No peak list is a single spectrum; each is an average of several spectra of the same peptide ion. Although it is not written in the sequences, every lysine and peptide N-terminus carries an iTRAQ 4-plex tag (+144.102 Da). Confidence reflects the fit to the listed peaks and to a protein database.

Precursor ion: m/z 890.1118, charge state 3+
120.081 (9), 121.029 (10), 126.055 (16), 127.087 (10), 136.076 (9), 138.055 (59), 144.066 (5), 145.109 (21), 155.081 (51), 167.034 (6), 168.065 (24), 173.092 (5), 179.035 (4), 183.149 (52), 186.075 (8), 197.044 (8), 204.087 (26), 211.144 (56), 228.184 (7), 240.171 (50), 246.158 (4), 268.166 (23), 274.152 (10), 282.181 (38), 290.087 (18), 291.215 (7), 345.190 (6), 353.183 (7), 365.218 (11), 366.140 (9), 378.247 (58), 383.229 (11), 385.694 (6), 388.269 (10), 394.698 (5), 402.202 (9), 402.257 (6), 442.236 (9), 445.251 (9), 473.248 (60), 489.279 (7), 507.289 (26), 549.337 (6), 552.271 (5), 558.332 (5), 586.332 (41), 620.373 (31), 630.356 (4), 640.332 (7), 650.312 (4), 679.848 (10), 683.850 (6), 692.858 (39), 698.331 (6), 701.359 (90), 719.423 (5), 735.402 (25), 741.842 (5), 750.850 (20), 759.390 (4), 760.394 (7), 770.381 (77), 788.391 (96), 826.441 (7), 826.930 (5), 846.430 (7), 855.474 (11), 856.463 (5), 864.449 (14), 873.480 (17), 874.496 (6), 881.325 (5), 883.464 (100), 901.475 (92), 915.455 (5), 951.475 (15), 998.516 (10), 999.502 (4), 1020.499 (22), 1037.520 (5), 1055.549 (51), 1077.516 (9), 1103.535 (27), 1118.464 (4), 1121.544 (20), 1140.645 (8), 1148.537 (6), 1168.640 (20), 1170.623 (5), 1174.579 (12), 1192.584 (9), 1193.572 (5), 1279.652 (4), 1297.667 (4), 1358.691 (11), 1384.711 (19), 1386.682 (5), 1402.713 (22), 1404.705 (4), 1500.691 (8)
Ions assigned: 378.247 (y2+), 507.289 (y3+), 620.373 (y4+), 735.402 (y5+), 864.449 (y6+), 951.475 (y7+), 1118.464 (y8+), 1500.691 (y12+), 750.850 (y12++), 274.152 (b1+), 345.190 (b2+), 473.248 (b4+), 586.332 (b5+), 701.359 (b6+), 788.391 (b7+), 901.475 (b8+), 1055.549 (b10+), 1168.640 (b11+), 489.279 (y3-H2O+), 846.430 (y6-H2O+), 1020.499 (y8-H3PO4+), 1121.544 (y9-H3PO4+), 1192.584 (y10-H3PO4+), 1402.713 (y12-H3PO4+), 741.842 (y12-H2O++), 770.381 (b7-H2O+), 883.464 (b8-H2O+), 246.158 (a1+), 445.251 (a4+), 558.332 (a5+), 760.394 (a7+), 873.480 (a8+), 1140.645 (a11+), 127.087 (int(PG-CO)), 155.081 (int(PG)), 173.092 (int(AT)), 183.149 (int(LP-CO)), 211.144 (int(LP)), 268.166 (int(LPG)), 282.181 (int(PLA)), 365.218 (int(PGIP)), 383.229 (int(PLAT)), 549.337 (int(PGIPLA)), 630.356 (int(DLEK)), 145.109 (cleaved tag), 874.496 (a8+ iso1), 1193.572 (y10-H3PO4+ iso1)
Call: EAGALDSLPGIPLATS[+79.9663]SEDLEKS 75%; alternatively EAGALDSLPGIPLAT[+79.9663]SSEDLEKS 10%; alternatively EAGALDSLPGIPLATSS[+79.9663]EDLEKS 10%
Same sequence; the site is what is uncertain.
Taxon: Mus musculus

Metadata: The sample comes from Mus musculus. How were the ions fragmented? By HCD.